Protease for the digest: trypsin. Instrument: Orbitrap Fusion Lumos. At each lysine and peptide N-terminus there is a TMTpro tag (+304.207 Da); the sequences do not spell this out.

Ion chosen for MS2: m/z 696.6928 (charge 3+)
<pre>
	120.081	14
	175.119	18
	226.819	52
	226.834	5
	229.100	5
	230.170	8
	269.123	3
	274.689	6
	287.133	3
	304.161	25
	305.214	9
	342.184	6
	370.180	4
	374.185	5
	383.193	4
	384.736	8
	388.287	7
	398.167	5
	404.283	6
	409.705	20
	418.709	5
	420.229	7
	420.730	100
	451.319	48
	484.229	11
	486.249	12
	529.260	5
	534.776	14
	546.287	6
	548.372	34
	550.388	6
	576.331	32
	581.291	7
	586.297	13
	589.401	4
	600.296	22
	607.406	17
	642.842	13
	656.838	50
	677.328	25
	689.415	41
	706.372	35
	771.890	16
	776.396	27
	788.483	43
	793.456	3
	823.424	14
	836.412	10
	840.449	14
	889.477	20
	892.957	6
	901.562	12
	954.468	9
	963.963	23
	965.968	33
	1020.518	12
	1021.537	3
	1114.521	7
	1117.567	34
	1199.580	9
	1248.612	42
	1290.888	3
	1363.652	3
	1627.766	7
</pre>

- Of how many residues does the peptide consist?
  14 residues in total.

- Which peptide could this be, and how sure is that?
  RYTDMPMLVMLEER (prob. 0.99)

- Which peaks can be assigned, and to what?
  {"b4++": 420.73, "b8++": 656.84, "y10": 1248.61, "b9++": 706.37, "y9": 1117.57, "y6": 776.40, "y5": 677.33, "y2": 304.16, "b7++": 600.30, "y7": 889.48, "y1": 175.12, "b10++": 771.89, "b6++": 534.78, "b4-NH3": 823.42, "b4": 840.45, "b5++": 486.25, "y8": 1020.52, "whole tag": 305.21, "b5-NH3": 954.47, "b7": 1199.58, "b12++": 892.96, "y4": 546.29, "int PML": 342.18, "int MP": 229.10, "y4-NH3": 529.26, "y2-NH3": 287.13}

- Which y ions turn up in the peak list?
  y1, y2, y4, y5, y6, y7, y8, y9 and y10.

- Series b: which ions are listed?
  b4, b5, b6, b7, b8, b9, b10 and b12.

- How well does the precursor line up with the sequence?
  Calculated m/z 696.6919 implies an error of +1.3 ppm.

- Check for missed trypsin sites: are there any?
  1 (after R1).